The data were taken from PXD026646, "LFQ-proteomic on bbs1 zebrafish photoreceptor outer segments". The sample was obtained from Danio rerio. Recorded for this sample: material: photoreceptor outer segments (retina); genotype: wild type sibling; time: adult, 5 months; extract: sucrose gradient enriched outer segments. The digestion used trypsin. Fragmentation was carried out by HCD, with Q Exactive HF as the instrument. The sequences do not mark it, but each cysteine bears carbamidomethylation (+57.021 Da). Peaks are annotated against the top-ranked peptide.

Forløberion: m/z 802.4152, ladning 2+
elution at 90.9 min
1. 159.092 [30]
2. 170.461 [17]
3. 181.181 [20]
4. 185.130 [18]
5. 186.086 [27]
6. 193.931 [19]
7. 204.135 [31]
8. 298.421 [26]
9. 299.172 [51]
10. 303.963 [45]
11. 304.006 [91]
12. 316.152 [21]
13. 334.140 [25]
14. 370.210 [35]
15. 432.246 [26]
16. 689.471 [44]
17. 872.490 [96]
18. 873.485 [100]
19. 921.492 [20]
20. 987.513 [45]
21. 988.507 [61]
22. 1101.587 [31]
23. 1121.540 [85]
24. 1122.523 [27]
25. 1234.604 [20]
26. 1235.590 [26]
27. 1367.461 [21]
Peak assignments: 204.14 is y2 | 432.25 is y4 | 1121.54 is y10 | 185.13 is b2 | 299.17 is b3 | 370.21 is b4
Top candidate: ALNALCDGLMLEVGK - probable
PTMs: only the fixed ones
Molecular formula: C68H118N18O22S2
Monoisotopic mass: 1602.8109 Da
Error: +3.1 ppm
Explained intensity: 23%
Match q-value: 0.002
Observed mass: 1602.816 Da
Stretches of unproven order: A1-L2, C6-L11, E12-V13, G14-K15